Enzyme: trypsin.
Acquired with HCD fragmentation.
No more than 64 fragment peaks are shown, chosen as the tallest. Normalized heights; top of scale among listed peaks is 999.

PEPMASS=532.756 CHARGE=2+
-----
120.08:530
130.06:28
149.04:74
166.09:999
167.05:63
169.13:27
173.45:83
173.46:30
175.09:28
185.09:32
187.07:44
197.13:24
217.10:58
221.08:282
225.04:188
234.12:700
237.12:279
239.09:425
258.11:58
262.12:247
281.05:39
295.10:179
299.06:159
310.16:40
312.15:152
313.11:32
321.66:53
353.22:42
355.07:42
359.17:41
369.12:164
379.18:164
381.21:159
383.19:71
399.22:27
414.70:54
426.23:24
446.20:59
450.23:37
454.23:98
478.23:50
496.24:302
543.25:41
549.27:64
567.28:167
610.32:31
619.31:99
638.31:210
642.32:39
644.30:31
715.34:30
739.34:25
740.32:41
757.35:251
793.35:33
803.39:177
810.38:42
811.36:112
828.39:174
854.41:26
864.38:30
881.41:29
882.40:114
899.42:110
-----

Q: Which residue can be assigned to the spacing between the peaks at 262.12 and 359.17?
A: Delta = 97.05; match: proline (P) (residue mass 97.05).

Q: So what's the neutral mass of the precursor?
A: Take the m/z, subtract 1.00728, multiply what remains by 2, and you get 1063.497 Da.

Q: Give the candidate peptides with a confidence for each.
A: NFPSPVDAAF - 0.99

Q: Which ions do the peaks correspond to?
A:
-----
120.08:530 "imm(F)"
130.06:28 "unknown"
149.04:74 "unknown"
166.09:999 "y1+"
167.05:63 "unknown"
169.13:27 "internal PV-CO"
173.45:83 "unknown"
173.46:30 "unknown"
175.09:28 "unknown"
185.09:32 "internal PS"
187.07:44 "internal DA"
197.13:24 "internal PV"
217.10:58 "unknown"
221.08:282 "unknown"
225.04:188 "unknown"
234.12:700 "a2+"
237.12:279 "y2+"
239.09:425 "unknown"
258.11:58 "internal DAA"
262.12:247 "b2+"
281.05:39 "unknown"
295.10:179 "unknown"
299.06:159 "unknown"
310.16:40 "unknown"
312.15:152 "internal PVD"
313.11:32 "unknown"
321.66:53 "unknown"
353.22:42 "unknown"
355.07:42 "unknown"
359.17:41 "b3+"
369.12:164 "unknown"
379.18:164 "unknown"
381.21:159 "internal PSPV"
383.19:71 "internal PVDA"
399.22:27 "unknown"
414.70:54 "unknown"
426.23:24 "unknown"
446.20:59 "b4+"
450.23:37 "unknown"
454.23:98 "internal PVDAA"
478.23:50 "unknown"
496.24:302 "internal PSPVD"
543.25:41 "b5+"
549.27:64 "unknown"
567.28:167 "internal PSPVDA"
610.32:31 "unknown"
619.31:99 "y6+"
638.31:210 "unknown"
642.32:39 "b6+"
644.30:31 "unknown"
715.34:30 "unknown"
739.34:25 "b7-H2O+"
740.32:41 "b7-NH3+"
757.35:251 "b7+"
793.35:33 "unknown"
803.39:177 "y8+"
810.38:42 "b8-H2O+"
811.36:112 "b8-NH3+"
828.39:174 "b8+"
854.41:26 "unknown"
864.38:30 "unknown"
881.41:29 "b9-H2O+"
882.40:114 "b9-NH3+"
899.42:110 "b9+"
-----

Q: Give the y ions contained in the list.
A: y1, y2, y6 and y8.

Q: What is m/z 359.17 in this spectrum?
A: m/z 359.17 is b3+: the first 3 residues (NFP), charge 1+.